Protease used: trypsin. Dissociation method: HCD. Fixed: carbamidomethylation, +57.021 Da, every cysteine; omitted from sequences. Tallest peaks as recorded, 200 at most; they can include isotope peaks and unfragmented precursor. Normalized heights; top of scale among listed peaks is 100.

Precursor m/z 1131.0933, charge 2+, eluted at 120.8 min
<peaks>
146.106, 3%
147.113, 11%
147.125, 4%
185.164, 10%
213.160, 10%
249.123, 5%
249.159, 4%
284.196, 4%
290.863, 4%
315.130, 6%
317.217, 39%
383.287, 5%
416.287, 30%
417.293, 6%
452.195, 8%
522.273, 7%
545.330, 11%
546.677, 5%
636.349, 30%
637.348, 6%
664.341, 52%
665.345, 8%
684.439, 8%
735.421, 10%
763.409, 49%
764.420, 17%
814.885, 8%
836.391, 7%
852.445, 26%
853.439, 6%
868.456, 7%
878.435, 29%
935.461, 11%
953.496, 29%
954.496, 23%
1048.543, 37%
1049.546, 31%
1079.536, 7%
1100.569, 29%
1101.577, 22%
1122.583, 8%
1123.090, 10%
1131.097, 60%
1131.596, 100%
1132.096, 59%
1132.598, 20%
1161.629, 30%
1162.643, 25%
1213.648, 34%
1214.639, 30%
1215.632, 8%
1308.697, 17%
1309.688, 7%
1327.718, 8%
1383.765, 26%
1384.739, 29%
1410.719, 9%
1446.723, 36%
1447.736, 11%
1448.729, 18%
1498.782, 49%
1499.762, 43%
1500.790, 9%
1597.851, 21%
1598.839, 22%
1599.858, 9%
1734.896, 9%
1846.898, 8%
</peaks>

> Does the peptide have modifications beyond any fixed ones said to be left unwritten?
None to report.

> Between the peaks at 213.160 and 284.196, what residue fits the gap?
For a gap of 71.036, the match is alanine (A), with residue mass 71.037.

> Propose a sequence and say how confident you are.
LVANEHVDGILFTGSYEVGLK
Reliability: almost certain

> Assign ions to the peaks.
- 147.113: y1 +K
- 317.217: y3 +GL
- 416.287: y4 +V
- 545.330: y5 +E
- 852.445: y8 +GSY
- 953.496: y9 +T
- 1100.569: y10 +F
- 1213.648: y11 +L
- 1383.765: y13 +GI
- 1498.782: y14 +D
- 1597.851: y15 +V
- 1734.896: y16 +H
- 213.160: b2 +LV
- 284.196: b3 +A
- 664.341: b6 +NEH
- 763.409: b7 +V
- 878.435: b8 +D
- 935.461: b9 +G
- 1048.543: b10 +I
- 1161.629: b11 +L
- 1308.697: b12 +F
- 185.164: a2
- 636.349: a6
- 1122.583: parent-NH3++
- 1131.097: parent++
- 249.123: int(FT)
- 315.130: int(ANE)
- 417.293: y4 isotope
- 637.348: a6 isotope
- 665.345: b6 isotope
- 954.496: y9 isotope
- 1049.546: b10 isotope
- 1101.577: y10 isotope
- 1123.090: parent-NH3++ isotope
- 1131.596: parent++ isotope
- 1132.096: parent++ 2nd isotope
- 1132.598: parent++ 3rd isotope

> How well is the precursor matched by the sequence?
From the calculated m/z, 1131.0943, an error of -0.8 ppm follows.

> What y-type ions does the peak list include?
y1, y3, y4, y5, y8, y9, y10, y11, y13, y14, y15 and y16.